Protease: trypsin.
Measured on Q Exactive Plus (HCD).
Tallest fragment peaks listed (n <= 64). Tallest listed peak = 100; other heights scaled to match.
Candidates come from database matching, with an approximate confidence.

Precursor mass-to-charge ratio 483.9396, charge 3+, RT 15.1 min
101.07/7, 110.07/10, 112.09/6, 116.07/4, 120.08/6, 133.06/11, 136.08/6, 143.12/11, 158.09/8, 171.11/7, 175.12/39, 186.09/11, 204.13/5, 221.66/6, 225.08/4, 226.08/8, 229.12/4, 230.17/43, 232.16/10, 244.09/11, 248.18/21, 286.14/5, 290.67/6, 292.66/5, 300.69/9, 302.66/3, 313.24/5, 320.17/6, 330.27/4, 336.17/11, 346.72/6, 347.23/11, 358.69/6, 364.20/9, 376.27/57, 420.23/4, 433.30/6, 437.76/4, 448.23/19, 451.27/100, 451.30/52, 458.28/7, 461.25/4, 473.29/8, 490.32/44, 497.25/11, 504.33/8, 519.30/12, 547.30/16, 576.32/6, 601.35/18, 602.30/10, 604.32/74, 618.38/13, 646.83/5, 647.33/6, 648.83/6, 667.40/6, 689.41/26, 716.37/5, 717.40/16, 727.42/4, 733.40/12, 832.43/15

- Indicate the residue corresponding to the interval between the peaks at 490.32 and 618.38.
  The gap comes to 128.06. The residue that fits is glutamine (Q), residue mass 128.06.

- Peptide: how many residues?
  11 residues.

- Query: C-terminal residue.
  K = lysine.

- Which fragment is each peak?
  b6 at 604.32 | y1 at 376.27 | y2 at 490.32 | whole tag at 230.17 | a7 at 689.41 | b4 at 448.23 | y3-NH3 at 601.35 | b5 at 547.30 | b7 at 717.40 | b8 at 832.43 | y3 at 618.38 | y4 at 733.40 | a5 at 519.30 | y2-NH3 at 473.29 | Q immonium at 101.07 | R-NH3 immonium at 112.09 | Y immonium at 136.08 | y4-NH3++ at 358.69 | a6 at 576.32 | GID internal at 286.14 | y4-NH3 at 716.37 | a4 at 420.23 | b6++ at 302.66

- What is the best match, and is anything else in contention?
  RGAYVGIDQNK[TMT6plex]
Match confidence: 99%

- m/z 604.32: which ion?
  At m/z 604.32 the ion is b6, which denotes the first 6 residues (RGAYVG), charge 1+.